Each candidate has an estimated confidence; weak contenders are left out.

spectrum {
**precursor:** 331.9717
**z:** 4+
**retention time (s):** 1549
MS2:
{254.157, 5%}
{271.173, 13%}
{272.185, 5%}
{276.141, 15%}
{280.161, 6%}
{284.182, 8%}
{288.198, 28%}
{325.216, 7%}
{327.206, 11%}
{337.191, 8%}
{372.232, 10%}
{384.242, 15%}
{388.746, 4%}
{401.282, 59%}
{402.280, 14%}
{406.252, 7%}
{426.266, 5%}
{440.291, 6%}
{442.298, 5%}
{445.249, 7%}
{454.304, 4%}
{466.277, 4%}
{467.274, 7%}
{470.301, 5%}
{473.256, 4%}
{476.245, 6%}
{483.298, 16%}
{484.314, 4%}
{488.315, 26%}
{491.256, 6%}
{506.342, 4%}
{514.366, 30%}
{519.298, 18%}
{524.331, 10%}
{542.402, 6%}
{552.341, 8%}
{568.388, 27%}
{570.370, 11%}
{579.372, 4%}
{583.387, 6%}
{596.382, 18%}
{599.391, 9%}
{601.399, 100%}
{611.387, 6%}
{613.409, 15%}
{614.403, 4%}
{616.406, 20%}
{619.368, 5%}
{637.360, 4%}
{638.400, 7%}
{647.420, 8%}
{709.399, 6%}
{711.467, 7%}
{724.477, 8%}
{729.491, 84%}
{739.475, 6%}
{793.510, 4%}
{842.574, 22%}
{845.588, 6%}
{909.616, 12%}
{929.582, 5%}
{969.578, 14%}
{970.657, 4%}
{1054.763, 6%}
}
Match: RPTKLKSLIRL
Match probability: 65%
Runners-up: RPTKLKSLLRL, probability 35%
Interpreted peaks (best match):
- b2, 254.157
- b7+++, 271.173
- y2, 288.198
- a3, 327.206
- b3-H2O, 337.191
- y3, 401.282
- y3 isotope, 402.280
- b7++, 406.252
- parent+++, 442.298
- b4-NH3, 466.277
- int(SLIR), 470.301
- b4, 483.298
- y4, 514.366
- a5, 568.388
- y5-H2O, 583.387
- b5, 596.382
- y5, 601.399
- b6, 724.477
- y6, 729.491
- y7, 842.574
- y8, 970.657

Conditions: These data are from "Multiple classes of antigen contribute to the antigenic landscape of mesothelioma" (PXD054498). Biological source: Homo sapiens. Recorded for this sample: material: pleural effusion cells; clinical group: epithelioid malignant pleural mesothelioma; extract: HLA class I peptides (W6/32 immunoprecipitation). Digestion: none; peptides measured without protease treatment. The instrument used was Bruker Daltonics timsTOF series.